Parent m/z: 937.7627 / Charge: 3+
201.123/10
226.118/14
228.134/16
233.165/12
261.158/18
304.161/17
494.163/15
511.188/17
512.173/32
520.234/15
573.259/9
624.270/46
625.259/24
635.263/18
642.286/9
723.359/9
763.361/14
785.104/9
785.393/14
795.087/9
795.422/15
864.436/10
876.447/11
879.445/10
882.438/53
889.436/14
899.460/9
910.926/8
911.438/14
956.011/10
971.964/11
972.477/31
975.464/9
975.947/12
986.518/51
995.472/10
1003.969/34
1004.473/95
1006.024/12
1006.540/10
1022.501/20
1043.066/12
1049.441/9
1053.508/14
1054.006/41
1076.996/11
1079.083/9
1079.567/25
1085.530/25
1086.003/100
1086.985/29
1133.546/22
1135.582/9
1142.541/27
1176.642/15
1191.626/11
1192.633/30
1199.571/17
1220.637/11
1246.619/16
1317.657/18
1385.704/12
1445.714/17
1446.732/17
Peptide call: EGGGNNLYGEEM(ox)VQALEQLKDSEER (confidence 99%)
Mods: oxidation on M12
Elemental formula: C115H183N33O47S
Theoretical neutral mass: 2810.2665 Da
Precursor error: -0.1 ppm
Backbone bonds with an ion: 13 of 24
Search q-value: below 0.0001
From protein: Glutathione synthetase (Gss, G3HAP7)
Species: Cricetulus griseus
Neutral mass: 2810.266 Da
Order not shown by the fragments: E1-L7, E11-V13, E17-Q18, S22-E23, E24-R25
Peaks accounted for:
304.161 → y2
511.188 → b6-H2O
512.173 → b6-NH3
520.234 → y4
624.270 → b7-H2O
625.259 → b7-NH3
635.263 → y5
642.286 → b7
723.359 → y12²⁺
763.361 → y6
876.447 → y7
910.926 → y15²⁺
975.464 → y16²⁺
995.472 → y17-NH3²⁺
1003.969 → y17²⁺
1076.996 → y18-NH3²⁺
1133.546 → y9
1246.619 → y10
1317.657 → y11
1445.714 → y12

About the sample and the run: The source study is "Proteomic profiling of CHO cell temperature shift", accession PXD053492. Derived from Cricetulus griseus. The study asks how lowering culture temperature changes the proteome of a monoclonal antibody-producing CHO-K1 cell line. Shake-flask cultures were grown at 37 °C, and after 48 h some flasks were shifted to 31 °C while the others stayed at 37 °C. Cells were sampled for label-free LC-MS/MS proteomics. Sample conditions: strain: CHO-K1 (monoclonal antibody producing); material: cells; medium: SFM-II; treatment: 37 °C (no shift). Protein cleavage by trypsin. Setup: Orbitrap Eclipse, HCD.